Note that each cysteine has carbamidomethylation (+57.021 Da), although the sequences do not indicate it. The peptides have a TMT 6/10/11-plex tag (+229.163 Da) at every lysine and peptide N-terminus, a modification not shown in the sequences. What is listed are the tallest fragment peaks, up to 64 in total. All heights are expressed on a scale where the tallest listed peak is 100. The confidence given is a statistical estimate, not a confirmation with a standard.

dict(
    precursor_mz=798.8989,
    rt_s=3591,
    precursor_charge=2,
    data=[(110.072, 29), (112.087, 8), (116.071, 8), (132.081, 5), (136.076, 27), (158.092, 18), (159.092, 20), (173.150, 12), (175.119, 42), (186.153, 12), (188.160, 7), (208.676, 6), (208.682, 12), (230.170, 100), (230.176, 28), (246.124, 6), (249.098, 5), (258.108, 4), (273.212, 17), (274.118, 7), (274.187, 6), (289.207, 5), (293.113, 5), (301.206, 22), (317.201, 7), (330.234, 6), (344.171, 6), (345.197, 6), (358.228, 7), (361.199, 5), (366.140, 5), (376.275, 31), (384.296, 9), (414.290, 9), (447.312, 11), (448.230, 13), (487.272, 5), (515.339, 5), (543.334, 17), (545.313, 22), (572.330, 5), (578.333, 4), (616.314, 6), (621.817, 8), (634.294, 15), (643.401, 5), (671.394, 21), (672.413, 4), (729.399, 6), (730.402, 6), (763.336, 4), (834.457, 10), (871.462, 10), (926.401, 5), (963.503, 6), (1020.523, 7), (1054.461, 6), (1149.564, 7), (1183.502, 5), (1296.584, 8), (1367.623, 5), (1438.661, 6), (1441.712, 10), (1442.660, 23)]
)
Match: ALEQYEGESWR (0.99)
Explained intensity: 53%; Cleavages seen: 10 of 10; Organism: Homo sapiens; Termini: one end was not made by the enzyme
Peak annotations: 112.087 is imm. R-NH3 | 136.076 is imm. Y | 158.092 is y1-NH3 | 159.092 is imm. W | 175.119 is y1 | 230.170 is intact tag | 273.212 is a1 | 301.206 is b1 | 344.171 is y2-NH3 | 361.199 is y2 | 414.290 is b2 | 448.230 is y3 | 515.339 is a3 | 543.334 is b3 | 634.294 is y5 | 643.401 is a4 | 671.394 is b4 | 763.336 is y6 | 834.457 is b5 | 926.401 is y7 | 963.503 is b6 | 1020.523 is b7 | 1054.461 is y8 | 1149.564 is b8 | 1183.502 is y9 | 1296.584 is y10

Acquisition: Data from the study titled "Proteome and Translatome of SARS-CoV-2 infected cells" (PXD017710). The biological source of the sample is Homo sapiens. Digestion protease: trypsin. Spectra were acquired by HCD fragmentation; the instrument was Q Exactive HF.